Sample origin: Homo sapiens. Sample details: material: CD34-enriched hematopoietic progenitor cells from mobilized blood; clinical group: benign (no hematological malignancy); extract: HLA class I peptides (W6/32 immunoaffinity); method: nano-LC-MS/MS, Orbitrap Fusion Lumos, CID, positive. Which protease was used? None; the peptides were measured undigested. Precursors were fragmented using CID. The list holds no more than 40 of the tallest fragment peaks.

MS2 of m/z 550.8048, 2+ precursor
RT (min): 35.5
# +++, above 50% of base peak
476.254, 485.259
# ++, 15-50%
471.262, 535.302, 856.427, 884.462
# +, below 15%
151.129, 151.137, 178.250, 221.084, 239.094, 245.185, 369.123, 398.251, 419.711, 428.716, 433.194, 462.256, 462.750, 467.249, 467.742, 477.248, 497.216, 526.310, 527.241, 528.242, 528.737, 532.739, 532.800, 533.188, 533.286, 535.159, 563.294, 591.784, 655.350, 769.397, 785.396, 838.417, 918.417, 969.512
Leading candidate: RLQQENSIL (0.99)
Monoisotopic mass: 1099.5986 Da | Error: -3.2 ppm | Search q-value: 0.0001 | Organism: Homo sapiens | Residues whose order the peaks leave open: R1-Q3
What each peak is: b8++ 485.259, b8-H2O++ 476.254, b7+ 856.427, b7-H2O+ 838.417, b7++ 428.716, b7-H2O++ 419.711, b8+ 969.512, b6+ 769.397, b5+ 655.350, y2+ 245.185, b3+ 398.251, b4+ 526.310